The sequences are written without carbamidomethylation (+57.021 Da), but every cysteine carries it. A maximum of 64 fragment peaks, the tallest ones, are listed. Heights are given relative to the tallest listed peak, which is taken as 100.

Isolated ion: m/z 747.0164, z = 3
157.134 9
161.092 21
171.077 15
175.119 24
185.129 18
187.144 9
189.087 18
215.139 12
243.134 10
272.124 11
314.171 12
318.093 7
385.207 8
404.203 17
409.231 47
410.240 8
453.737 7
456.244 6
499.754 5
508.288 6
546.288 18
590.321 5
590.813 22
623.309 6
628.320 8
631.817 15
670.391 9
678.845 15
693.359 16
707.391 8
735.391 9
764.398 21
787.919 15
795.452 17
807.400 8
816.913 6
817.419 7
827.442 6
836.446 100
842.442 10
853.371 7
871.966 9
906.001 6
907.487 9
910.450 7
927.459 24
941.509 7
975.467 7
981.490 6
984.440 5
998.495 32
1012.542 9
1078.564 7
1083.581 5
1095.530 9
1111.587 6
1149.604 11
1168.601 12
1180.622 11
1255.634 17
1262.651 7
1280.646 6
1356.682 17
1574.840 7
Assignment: TSTSDDYLTSGIAYAFHPHR
Confidence in the match: 99%
Mods: none
Chemical formula: C99H143N27O33
Monoisotopic mass: 2238.0342 Da
Mass error: -3.0 ppm
Share of listed intensity explained: 49%
Backbone bonds with an ion: 15 of 19
Protein: Phytanoyl-CoA dioxygenase family protein (FRAAL6244, Q0RCF8)
Protein's organism: Frankia alni
Fragment annotation: 409.231 y3, 998.495 y8, 175.119 y1, 927.459 y7, 764.398 y6, 161.092 a2, 185.129 internal IA, 189.087 b2, 546.288 y4, 1255.634 y11, 1356.682 y12, 693.359 y5, 171.077 b2-H2O, 678.845 y12++, 1168.601 y10, 215.139 internal LT, 272.124 b3-H2O, 157.134 internal IA-CO, 735.391 y13++, 187.144 internal LT-CO, 628.320 y11++, 318.093 internal SDD, 975.467 y17++, 817.419 y14++ M+1, 1111.587 y9, 816.913 y14++, 499.754 y8++

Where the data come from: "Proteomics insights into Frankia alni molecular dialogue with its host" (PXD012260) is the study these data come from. The specimen is from Frankia alni ACN14a. Digestion: trypsin. For these measurements the instrument was Q Exactive.